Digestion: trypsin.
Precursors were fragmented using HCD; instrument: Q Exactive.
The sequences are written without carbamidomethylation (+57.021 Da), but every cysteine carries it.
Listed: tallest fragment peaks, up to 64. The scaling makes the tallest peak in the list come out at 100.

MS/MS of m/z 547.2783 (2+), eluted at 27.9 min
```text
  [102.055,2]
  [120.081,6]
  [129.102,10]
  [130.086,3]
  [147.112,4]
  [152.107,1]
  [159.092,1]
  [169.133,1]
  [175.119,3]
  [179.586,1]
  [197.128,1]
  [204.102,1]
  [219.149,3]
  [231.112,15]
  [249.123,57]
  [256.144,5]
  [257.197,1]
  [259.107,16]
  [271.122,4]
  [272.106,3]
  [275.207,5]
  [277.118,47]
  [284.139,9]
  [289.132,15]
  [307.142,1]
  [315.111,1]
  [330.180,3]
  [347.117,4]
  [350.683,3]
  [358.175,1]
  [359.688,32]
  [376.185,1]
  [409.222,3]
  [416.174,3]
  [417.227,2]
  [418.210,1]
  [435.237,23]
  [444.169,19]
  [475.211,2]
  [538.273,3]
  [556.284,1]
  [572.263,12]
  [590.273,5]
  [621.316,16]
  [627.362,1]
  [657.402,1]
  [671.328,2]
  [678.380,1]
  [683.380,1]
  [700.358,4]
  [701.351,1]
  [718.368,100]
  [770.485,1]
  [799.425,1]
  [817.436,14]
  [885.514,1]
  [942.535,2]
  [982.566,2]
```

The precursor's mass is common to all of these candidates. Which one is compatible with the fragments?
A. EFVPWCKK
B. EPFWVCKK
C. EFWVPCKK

A, i.e. EFVPWCKK.

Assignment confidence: 0.99
What each peak is: 102.055 = a1, 120.081 = immonium F, 129.102 = y1-18, 130.086 = y1-17, 147.112 = y1, 159.092 = immonium W, 169.133 = int(VP-28), 197.128 = int(VP), 249.123 = a2, 256.144 = int(PW-28), 257.197 = y2-18, 259.107 = b2-18, 275.207 = y2, 277.118 = b2, 284.139 = int(PW), 289.132 = int(CK), 347.117 = int(WC), 358.175 = b3-18, 359.688 = y5(2+), 376.185 = b3, 409.222 = y6(2+), 417.227 = y3-18, 418.210 = y3-17, 435.237 = y3, 444.169 = int(PWC), 475.211 = int(WCK), 538.273 = precursor-18(2+), 572.263 = int(PWCK), 621.316 = y4, 718.368 = y5, 817.436 = y6